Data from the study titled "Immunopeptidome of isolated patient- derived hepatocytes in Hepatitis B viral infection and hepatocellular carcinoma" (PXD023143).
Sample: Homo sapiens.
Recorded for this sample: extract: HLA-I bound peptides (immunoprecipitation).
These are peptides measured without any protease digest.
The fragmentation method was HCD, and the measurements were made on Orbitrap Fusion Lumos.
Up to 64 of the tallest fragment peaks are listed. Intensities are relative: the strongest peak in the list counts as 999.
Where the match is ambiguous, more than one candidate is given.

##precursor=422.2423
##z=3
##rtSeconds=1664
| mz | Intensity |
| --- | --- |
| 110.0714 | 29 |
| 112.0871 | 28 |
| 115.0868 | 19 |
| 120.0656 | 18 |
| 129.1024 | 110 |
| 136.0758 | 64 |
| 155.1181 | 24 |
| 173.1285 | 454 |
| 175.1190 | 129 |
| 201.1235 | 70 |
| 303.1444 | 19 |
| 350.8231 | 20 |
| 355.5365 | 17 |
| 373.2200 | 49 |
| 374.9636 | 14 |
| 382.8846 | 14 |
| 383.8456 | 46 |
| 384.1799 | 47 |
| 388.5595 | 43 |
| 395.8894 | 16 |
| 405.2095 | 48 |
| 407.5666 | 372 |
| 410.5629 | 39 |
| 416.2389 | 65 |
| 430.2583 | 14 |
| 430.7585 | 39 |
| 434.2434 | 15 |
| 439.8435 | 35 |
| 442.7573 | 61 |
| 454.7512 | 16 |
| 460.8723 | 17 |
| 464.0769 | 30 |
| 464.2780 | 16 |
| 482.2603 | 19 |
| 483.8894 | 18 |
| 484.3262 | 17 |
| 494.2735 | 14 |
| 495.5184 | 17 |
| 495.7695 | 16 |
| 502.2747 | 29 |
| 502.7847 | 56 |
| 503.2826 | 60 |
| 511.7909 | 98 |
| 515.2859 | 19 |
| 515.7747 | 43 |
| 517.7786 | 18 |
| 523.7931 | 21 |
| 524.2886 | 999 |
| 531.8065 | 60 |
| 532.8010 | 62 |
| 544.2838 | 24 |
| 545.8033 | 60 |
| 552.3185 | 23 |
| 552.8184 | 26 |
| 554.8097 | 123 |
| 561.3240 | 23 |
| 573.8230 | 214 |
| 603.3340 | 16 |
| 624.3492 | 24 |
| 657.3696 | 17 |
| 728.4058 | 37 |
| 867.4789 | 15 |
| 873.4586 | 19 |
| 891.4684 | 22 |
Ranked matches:
1) TVYRALRTER	90%
Chemical formula: C54H93N19O16
Error: +0.2 ppm
Intensity explained: 60%
Cleavages seen: 5 of 9
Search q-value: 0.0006
Protein match: Unconventional myosin-Ic (MYO1C, O00159)
Position in protein: 122-131
Protein's organism: Homo sapiens
Precursor neutral mass: 1263.705 Da
Annotated peaks: immonium R-NH3 (112.0871); immonium Y (136.0758); a2 (173.1285); y1 (175.1190); b2 (201.1235); y8+++ (355.5365); y6++ (373.2200); y9+++ (388.5595); y3 (405.2095); parent-H2O+++ (416.2389); b7++ (430.7585); y7-NH3++ (442.7573); b4-H2O (502.2747); y8-H2O++ (523.7931); y8-NH3++ (524.2886); y8++ (532.8010); y4-NH3 (544.2838); b9++ (545.8033); y9-NH3++ (573.8230); y5-NH3 (657.3696); y6-NH3 (728.4058)